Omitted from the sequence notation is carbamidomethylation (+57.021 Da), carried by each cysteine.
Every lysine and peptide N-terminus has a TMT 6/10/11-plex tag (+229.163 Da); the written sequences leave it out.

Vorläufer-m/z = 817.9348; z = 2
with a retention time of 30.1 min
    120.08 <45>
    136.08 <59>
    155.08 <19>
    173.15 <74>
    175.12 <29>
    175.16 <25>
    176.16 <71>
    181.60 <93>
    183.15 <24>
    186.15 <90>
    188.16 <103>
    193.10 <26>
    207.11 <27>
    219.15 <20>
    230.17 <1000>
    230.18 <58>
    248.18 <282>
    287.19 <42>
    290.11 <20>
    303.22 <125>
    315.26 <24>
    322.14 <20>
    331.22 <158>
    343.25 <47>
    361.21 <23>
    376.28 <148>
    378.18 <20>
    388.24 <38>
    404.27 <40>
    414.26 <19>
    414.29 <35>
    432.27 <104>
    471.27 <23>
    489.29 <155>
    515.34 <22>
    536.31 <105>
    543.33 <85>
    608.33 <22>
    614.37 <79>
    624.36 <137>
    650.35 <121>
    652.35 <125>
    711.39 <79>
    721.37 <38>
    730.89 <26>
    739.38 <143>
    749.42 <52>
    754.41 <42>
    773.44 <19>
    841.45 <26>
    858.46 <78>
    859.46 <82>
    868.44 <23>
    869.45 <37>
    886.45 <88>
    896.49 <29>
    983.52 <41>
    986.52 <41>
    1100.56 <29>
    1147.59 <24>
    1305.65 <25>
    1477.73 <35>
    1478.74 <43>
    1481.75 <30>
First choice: TTGYSFVNCK
Certainty: 0.99
Theoretical neutral mass: 1633.8540 Da
Precursor error: +0.7 ppm
Matched intensity: 63%
From protein: Elongation factor Ts, mitochondrial (Tsfm, Q9QYU2)
Residues: 55-64
Taxon: Rattus norvegicus
Precursor neutral mass: 1633.855 Da
Residues the ladder does not order: none
Fragment assignments: 120.08: immonium F; 136.08: immonium Y; 230.17: intact tag; 303.22: a1; 322.14: internal-TGY; 331.22: b1; 376.28: y1; 404.27: a2; 414.26: b2-H2O; 432.27: b2; 471.27: b3-H2O; 489.29: b3; 536.31: y2; 624.36: a4; 650.35: y3; 652.35: b4; 711.39: a5; 721.37: b5-H2O; 739.38: b5; 749.42: y4; 858.46: a6; 859.46: a6 M+1; 868.44: b6-H2O; 886.45: b6; 896.49: y5; 983.52: y6

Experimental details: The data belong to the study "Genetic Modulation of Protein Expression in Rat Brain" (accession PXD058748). The sample originates from Rattus norvegicus. Recorded for this sample: material: whole brain. Protein cleavage by trypsin. Acquisition: HCD on Orbitrap Fusion.